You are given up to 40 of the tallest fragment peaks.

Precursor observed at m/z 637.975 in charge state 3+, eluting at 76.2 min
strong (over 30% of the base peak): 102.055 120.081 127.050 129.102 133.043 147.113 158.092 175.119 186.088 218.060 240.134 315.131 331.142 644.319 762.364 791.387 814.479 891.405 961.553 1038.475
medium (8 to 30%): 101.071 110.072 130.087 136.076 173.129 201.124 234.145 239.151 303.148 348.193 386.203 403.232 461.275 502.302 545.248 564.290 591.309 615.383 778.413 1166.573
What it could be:
  C(cam)GISSIQKFEGEDLNSK: 0.99
Modified residues: carbamidomethylation on C1 | Formula: C80H130N22O30S | Calculated mass: 1910.9044 Da | Backbone bonds with an ion: 9 of 16 | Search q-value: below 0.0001 | Neutral mass: 1910.903 Da
Ions assigned: b(2) (218.060), imm. F (120.081), y(1)-H2O (129.102), y(14)^2+ (791.387), b(3) (331.142), y(9) (1038.475), y(7) (762.364), imm. E (102.055), a(1) (133.043), y(1) (147.113), y(8) (891.405), imm. Q (101.071), internal IS-CO (173.129), y(2) (234.145), internal IS (201.124), y(1)-NH3 (130.087), y(4) (461.275), y(10) (1166.573), a(3) (303.148)
Further peaks fit a co-eluting peptide: NAEFAQLVQQK [z=2] - b(2) (186.088), b(3) (315.131), y(3) (403.232), y(4) (502.302), y(5) (615.383), y(7) (814.479), y(8) (961.553)

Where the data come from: The biological source of the sample is Dreissena rostriformis bugensis. The sample: material: digestive gland. The sample was digested using trypsin. The mass spectrometer was Q Exactive HF-X.